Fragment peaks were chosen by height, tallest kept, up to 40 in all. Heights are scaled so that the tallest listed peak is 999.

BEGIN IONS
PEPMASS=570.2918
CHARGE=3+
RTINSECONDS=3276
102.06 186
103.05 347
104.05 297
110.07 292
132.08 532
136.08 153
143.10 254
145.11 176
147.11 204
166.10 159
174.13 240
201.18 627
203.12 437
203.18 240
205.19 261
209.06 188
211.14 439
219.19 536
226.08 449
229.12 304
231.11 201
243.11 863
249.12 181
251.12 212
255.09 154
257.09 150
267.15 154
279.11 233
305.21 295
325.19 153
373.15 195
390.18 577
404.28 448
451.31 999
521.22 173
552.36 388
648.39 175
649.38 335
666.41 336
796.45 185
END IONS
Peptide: NQFMVEFFNTK(+304.21), probability 0.99
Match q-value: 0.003
Protein's organism: Ctenopharyngodon idella
Neutral mass: 1707.854 Da
Fragment assignments: 451.31 -> y1; 243.11 -> b2; 390.18 -> b3; 226.08 -> b2-NH3; 203.12 -> int. MV-CO; 552.36 -> y2; 666.41 -> y3; 649.38 -> y3-NH3; 229.12 -> int. VE; 104.05 -> Imm-M; 305.21 -> whole tag; 279.11 -> int. FM; 251.12 -> int. FM-CO; 231.11 -> int. MV; 373.15 -> b3-NH3; 102.06 -> Imm-E; 796.45 -> y4-NH3; 521.22 -> b4; 325.19 -> y3-NH3^2

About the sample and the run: The sample was sourced from Ctenopharyngodon idella. Grass carp were immunised with a targeted-epitope gene vaccine against Vibrio mimicus and the host proteome was compared with a control using iTRAQ labelling. The samples were the same as those used for RNA sequencing. The digest was prepared with trypsin. Acquisition instrument: Q Exactive.